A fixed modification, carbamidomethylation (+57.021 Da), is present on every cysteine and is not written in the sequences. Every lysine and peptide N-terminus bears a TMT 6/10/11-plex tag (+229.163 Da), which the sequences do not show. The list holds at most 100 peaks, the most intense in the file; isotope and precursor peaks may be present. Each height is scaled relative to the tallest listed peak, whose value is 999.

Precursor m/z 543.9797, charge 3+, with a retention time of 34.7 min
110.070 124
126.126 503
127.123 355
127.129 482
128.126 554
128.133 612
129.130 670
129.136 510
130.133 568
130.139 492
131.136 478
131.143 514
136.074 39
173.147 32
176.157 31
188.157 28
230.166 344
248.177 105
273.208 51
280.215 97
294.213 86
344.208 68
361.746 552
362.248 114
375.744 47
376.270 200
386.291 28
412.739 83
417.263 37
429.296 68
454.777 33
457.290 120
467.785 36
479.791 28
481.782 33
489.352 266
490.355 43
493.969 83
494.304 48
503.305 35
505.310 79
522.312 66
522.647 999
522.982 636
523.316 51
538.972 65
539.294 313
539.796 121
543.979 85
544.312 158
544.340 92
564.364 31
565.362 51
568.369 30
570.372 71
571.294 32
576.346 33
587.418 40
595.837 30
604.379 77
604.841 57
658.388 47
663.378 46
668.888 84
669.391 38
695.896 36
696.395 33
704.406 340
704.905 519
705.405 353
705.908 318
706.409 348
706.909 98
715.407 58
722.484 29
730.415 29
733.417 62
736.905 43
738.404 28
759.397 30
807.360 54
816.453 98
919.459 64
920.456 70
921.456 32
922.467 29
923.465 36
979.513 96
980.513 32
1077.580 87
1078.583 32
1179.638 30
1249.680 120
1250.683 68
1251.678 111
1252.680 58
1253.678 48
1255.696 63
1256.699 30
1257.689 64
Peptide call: KYM(+15.99)EDLK - highly likely
PTMs: oxidation on M3 | Elemental formula: C65[13C]12H127N12[15N]3O20S | Mass error: -14.9 ppm | Explained intensity: 60% | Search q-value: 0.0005 | From protein: Glucose 1,6-bisphosphate synthase (Pgm2l1, Q8CAA7) | Location: 238-244 | Species: Mus musculus | Observed mass: 1628.917 Da | Residues whose order the peaks leave open: none
Fragment ions: y1 (376.270), y2 (489.352), y3 (604.379), y4 (733.417), b1 (587.418), b1^2 (294.213), b2^2 (375.744), b5^2 (571.294), y4-H2O (715.407), y5-CH4SO (816.453), y6-CH4SO (979.513), b5-CH4SO (1077.580), a2 (722.484), parent-CH4SO^3 (522.647), parent^3 (543.979), Y immonium (136.074), tag ion (230.166), tag reporter (126.126), tag reporter (127.123), tag reporter (127.129), tag reporter (128.126), tag reporter (128.133), tag reporter (129.130), tag reporter (129.136), tag reporter (130.133), tag reporter (130.139), tag reporter (131.136), tag reporter (131.143), y2 13C (490.355), parent-CH4SO^3 13C (522.982), parent-CH4SO^3 13C2 (523.316), parent^3 13C (544.312), y6-CH4SO 13C (980.513), b5-CH4SO 13C (1078.583)

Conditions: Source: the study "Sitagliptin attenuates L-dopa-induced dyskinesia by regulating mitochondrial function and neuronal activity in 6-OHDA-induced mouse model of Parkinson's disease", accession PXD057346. The sample comes from Mus musculus. Sample details: run type: fraction series; material: striatum; mixed conditions: vehicle + L-dopa and sitagliptin + L-dopa; fraction: fraction 01. The proteins underwent trypsin digestion. Instrument used: Orbitrap Exploris 240. Fragmentation used: HCD.